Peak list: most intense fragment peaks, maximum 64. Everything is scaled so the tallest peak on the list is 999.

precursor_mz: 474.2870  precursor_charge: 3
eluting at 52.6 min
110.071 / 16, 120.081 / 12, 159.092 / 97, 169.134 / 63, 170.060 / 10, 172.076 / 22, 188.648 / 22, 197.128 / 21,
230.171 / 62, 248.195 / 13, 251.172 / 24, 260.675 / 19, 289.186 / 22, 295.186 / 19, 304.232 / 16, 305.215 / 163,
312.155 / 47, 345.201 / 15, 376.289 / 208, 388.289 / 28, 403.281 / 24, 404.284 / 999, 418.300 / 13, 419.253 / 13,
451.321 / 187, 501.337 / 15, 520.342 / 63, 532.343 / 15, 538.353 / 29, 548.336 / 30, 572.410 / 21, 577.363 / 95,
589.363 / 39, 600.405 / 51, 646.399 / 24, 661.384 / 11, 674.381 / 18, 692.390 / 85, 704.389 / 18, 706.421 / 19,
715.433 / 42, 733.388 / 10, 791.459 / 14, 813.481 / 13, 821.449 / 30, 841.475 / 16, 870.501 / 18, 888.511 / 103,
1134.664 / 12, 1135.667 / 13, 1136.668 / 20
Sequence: [TMTpro]-VPVDWS[Dehydrated]K[TMTpro], probability 0.90
Share of listed intensity explained: 70%; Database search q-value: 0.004; Protein match: Plastin-3 (PLS3, P13797); Location: 438-444; Organism: Homo sapiens; Order not fixed by the main ion series: none
Identified fragments: Imm-W at 159.092, internal PV-CO at 169.134, internal PV at 197.128, y2^2+ at 260.675, intact tag at 305.215, internal PVD at 312.155, y3-NH3^2+ at 345.201, a1 at 376.289, b1 at 404.284, y1 at 451.321, b2 at 501.337, y2 at 520.342, a3 at 572.410, b3 at 600.405, y3 at 706.421, b4 at 715.433, y4 at 821.449

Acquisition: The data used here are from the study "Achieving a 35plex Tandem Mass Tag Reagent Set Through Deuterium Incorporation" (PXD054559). The biological source of the sample is Homo sapiens. The sample: material: cells. Protease used: trypsin. The method of fragmentation was HCD.